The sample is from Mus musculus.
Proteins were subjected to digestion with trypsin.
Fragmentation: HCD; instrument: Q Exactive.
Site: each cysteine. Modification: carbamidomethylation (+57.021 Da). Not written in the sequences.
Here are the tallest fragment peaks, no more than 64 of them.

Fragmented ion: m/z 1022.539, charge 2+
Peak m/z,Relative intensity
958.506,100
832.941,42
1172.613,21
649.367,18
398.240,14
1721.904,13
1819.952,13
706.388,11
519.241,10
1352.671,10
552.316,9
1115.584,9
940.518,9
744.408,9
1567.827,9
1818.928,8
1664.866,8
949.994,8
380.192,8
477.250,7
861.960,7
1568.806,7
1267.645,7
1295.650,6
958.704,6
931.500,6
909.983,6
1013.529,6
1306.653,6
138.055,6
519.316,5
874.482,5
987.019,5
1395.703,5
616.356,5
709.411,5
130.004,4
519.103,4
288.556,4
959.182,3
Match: AGPPGPPGLQGPSGPAGPPGPPGK (0.99)
PTMs: none; Protein: EMILIN-1 (Emilin1, Q99K41); Residues whose order the peaks leave open: P7-L9, P12-S13, P19-G20, P21-K24
Explained peaks:
398.240	y4
552.316	y6 +PG
649.367	y7 +P
706.388	y8 +G
874.482	y10 +PA
931.500	y11 +G
1115.584	y13 +PS
1172.613	y14 +G
1567.827	y18
1664.866	y19 +P
832.941	y19^2+
1721.904	y20 +G
909.983	y21^2+ +P
958.506	y22^2+ +P
987.019	y23^2+ +G
380.192	b5
477.250	b6 +P
744.408	b9 +PGL
1267.645	b15
1395.703	b17 +AG
949.994	y22-17^2+
1013.529	precursor-18^2+